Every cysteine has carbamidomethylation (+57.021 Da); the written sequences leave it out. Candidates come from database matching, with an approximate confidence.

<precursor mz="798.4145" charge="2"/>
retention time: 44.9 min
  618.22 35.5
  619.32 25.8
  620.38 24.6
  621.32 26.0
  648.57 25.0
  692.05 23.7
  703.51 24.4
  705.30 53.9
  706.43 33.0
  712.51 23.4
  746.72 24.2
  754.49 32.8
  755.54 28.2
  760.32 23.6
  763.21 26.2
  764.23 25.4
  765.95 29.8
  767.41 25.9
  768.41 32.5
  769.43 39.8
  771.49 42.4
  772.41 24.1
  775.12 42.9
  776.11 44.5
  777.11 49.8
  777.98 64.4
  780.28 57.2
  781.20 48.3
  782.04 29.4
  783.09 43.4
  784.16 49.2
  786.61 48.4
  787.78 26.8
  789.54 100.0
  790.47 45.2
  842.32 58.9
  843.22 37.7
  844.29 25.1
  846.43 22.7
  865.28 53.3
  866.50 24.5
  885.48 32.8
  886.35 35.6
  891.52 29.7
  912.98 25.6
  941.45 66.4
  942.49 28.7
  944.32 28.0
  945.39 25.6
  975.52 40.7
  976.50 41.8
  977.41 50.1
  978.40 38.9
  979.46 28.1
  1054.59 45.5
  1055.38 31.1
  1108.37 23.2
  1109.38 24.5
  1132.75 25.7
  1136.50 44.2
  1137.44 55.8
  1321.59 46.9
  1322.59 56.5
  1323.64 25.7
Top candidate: SNVLQIVHSPMDQK 0.99
Elemental formula: C68H114N20O22S; Species: Mus musculus; Order taken from the database: S1-V3, L4-Q5, P10-D12, Q13-K14
Identified fragments:
618.22	y(5)
705.30	y(6)
842.32	y(7)
941.45	y(8)
1054.59	y(9)
648.57	y(11) 2+
754.49	b(7)
891.52	b(8)
1321.59	b(12)
789.54	prec-H2O 2+
843.22	y(7) isotope
942.49	y(8) isotope

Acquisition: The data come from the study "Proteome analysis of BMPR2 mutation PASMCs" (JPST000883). Sample: Mus musculus. The digest was prepared with trypsin. Analysis was carried out on Orbitrap Fusion ETD. The fragment scans are low resolution (about ±0.5 m/z).